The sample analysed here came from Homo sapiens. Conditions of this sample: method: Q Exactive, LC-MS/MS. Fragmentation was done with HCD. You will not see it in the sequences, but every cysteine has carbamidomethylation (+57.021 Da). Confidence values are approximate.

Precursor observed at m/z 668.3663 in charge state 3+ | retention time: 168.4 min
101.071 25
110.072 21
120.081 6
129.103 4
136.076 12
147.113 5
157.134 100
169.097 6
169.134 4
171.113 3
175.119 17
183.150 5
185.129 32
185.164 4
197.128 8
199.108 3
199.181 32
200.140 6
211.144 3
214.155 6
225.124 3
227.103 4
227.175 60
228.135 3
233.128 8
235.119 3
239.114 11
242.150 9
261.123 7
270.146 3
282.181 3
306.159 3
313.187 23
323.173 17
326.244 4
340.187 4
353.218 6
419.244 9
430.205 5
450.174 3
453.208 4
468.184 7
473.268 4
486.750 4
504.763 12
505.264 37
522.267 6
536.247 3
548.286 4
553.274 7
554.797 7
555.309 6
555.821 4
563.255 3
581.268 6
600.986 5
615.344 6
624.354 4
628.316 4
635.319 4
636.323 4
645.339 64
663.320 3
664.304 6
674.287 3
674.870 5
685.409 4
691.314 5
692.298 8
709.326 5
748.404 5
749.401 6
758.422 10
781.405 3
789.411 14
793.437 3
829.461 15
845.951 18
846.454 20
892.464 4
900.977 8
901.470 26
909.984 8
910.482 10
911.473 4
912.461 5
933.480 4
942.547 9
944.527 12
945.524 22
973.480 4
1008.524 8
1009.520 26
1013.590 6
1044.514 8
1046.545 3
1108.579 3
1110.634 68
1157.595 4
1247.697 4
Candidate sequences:
1. AIQLNDTHPALAIPELMR: 0.99
Theoretical neutral mass: 2002.0670 Da | Mass error: +5.0 ppm | Matched intensity: 61% | Bond coverage: 15 of 17 | From protein: Glycogen phosphorylase, liver form (PYGL, P06737) | Protein positions: 335-352 | Protein's organism: Homo sapiens | Precursor neutral mass: 2002.077 Da | Stretches of unproven order: A1-I2, N5-D6
Assignments:
175.12: y1
306.16: y2
419.24: y3
548.29: y4
645.34: y5
323.17: y5²⁺
758.42: y6
829.46: y7
942.55: y8
1013.59: y9
1110.63: y10
555.82: y10²⁺
1247.70: y11
624.35: y11²⁺
674.87: y12²⁺
789.41: y14²⁺
845.95: y15²⁺
909.98: y16²⁺
185.13: b2
313.19: b3
628.32: y5-NH3
615.34: y11-H2O²⁺
900.98: y16-H2O²⁺
901.47: y16-NH3²⁺
973.48: b9-NH3
486.75: b9-H2O²⁺
1044.51: b10-NH3
522.27: b10-H2O²⁺
1157.60: b11-NH3
157.13: a2
169.10: int. PA
183.15: int. IP-CO
199.11: int. PE-CO
200.14: int. LN-CO
211.14: int. IP
214.16: int. IQ-CO
227.10: int. PE
228.14: int. LN
235.12: int. HP
239.11: int. TH
242.15: int. IQ
282.18: int. PAL
340.19: int. IPE
353.22: int. PALA
468.18: int. NDTH
101.07: imm Q
110.07: imm H
846.45: y15²⁺ 13C
910.48: y16²⁺ 13C